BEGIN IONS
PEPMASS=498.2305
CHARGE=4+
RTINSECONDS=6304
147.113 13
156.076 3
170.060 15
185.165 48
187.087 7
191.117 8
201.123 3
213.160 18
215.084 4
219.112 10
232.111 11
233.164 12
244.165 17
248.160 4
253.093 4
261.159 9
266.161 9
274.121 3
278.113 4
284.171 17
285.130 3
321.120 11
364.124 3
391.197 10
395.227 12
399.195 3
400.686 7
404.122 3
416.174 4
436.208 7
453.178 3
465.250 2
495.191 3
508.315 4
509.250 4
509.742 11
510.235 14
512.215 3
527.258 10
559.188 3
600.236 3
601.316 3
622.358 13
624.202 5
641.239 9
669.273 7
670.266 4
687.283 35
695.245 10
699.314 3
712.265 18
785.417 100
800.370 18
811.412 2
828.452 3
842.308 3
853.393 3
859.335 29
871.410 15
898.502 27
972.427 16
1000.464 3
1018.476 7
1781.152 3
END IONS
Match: C[Carbamidomethyl]VEHDAFIFALC[Carbamidomethyl]QDHK 0.99
Molecular formula: C87H128N24O26S2; Theoretical neutral mass: 1988.8873 Da; Error: +2.8 ppm; Share of listed intensity explained: 48%; Protein: Nuclear pore complex protein Nup160 (NUP160, Q12769); Neutral mass: 1988.893 Da
Interpreted peaks: y1+ 147.113, y2+ 284.171, y3+ 399.195, y4+ 527.258, y5+ 687.283, y6+ 800.370, y6++ 400.686, y7+ 871.410, y7++ 436.208, y8+ 1018.476, y8++ 509.742, b5+ 641.239, b5++ 321.120, b6+ 712.265, b7+ 859.335, b8+ 972.427, y2-H2O+ 266.161, y4-H2O+ 509.250, y4-NH3+ 510.235, y5-H2O+ 669.273, y5-NH3+ 670.266, y7-H2O+ 853.393, y8-H2O+ 1000.464, a2+ 232.111, int. AF-CO 191.117, int. AF 219.112, int. FI-CO 233.164, int. HD 253.093, int. FI 261.159, int. LC[Carbamidomethyl] 274.121, int. C[Carbamidomethyl]QD 404.122

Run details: Taxon: Homo sapiens. Fragmentation used: HCD.